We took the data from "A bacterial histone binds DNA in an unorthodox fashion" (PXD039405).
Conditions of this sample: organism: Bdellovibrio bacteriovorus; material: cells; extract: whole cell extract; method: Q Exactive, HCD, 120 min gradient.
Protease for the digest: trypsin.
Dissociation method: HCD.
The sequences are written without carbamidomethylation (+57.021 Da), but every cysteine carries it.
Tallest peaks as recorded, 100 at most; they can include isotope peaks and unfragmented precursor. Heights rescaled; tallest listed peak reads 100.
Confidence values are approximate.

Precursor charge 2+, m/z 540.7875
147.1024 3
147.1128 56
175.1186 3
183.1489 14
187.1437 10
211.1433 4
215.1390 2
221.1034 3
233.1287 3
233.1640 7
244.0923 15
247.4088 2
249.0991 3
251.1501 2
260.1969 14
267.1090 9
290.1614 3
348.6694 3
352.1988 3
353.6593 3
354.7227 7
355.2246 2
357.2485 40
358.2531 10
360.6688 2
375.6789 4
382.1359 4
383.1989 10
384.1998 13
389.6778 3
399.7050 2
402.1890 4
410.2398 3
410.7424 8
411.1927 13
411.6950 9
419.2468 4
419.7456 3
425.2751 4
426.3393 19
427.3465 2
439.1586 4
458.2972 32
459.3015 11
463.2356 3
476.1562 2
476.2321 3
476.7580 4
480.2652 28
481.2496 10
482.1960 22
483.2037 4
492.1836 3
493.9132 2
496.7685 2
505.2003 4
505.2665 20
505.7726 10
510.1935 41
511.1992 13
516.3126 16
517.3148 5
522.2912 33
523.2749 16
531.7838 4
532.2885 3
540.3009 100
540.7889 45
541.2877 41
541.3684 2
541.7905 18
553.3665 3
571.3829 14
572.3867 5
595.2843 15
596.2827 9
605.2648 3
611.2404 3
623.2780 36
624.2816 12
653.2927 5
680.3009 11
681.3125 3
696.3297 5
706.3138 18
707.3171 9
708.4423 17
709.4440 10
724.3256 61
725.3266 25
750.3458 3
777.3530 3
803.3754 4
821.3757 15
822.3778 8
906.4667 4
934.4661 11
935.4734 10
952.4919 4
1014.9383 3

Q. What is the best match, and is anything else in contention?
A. AGDEHITPIK
Estimated confidence: almost certain

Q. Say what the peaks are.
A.
- 147.1128: y1
- 183.1489: int PI-CO
- 187.1437: int IT-CO
- 211.1433: int PI
- 215.1390: int IT
- 244.0923: b3
- 249.0991: int EH-H2O
- 251.1501: int HI
- 260.1969: y2
- 267.1090: int EH
- 352.1988: int HIT
- 353.6593: b7-H2O²⁺
- 354.7227: y6²⁺
- 355.2246: y6²⁺ iso1
- 357.2485: y3
- 358.2531: y3 iso1
- 382.1359: int DEH
- 402.1890: b8-H2O²⁺
- 410.2398: y7-H2O²⁺
- 411.1927: b8²⁺
- 411.6950: b8²⁺ iso1
- 419.2468: y7²⁺
- 419.7456: y7²⁺ iso1
- 425.2751: int ITPI
- 439.1586: int GDEH
- 458.2972: y4
- 459.3015: y4 iso1
- 476.7580: y8²⁺
- 482.1960: a5
- 483.2037: a5 iso1
- 492.1836: b5-H2O
- 505.2665: y9²⁺
- 505.7726: y9²⁺ iso1
- 510.1935: b5
- 511.1992: b5 iso1
- 531.7838: prec-H2O²⁺
- 532.2885: prec-H2O²⁺ iso1
- 540.7889: prec²⁺
- 541.2877: prec²⁺ iso1
- 541.7905: prec²⁺ iso2
- 553.3665: y5-H2O
- 571.3829: y5
- 572.3867: y5 iso1
- 595.2843: a6
- 596.2827: a6 iso1
- 605.2648: b6-H2O
- 623.2780: b6
- 624.2816: b6 iso1
- 696.3297: a7
- 706.3138: b7-H2O
- 707.3171: b7-H2O iso1
- 708.4423: y6
- 709.4440: y6 iso1
- 724.3256: b7
- 725.3266: b7 iso1
- 803.3754: b8-H2O
- 821.3757: b8
- 822.3778: b8 iso1
- 906.4667: a9
- 934.4661: b9
- 935.4734: b9 iso1

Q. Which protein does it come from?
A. Thioredoxin peroxidase (Bd3525, Q6MHL7, Bdellovibrio bacteriovorus), residues 166 to 175.

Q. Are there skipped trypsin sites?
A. Missed sites: 0.

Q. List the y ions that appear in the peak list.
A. y1, y2, y3, y4, y5, y6, y7, y8 and y9.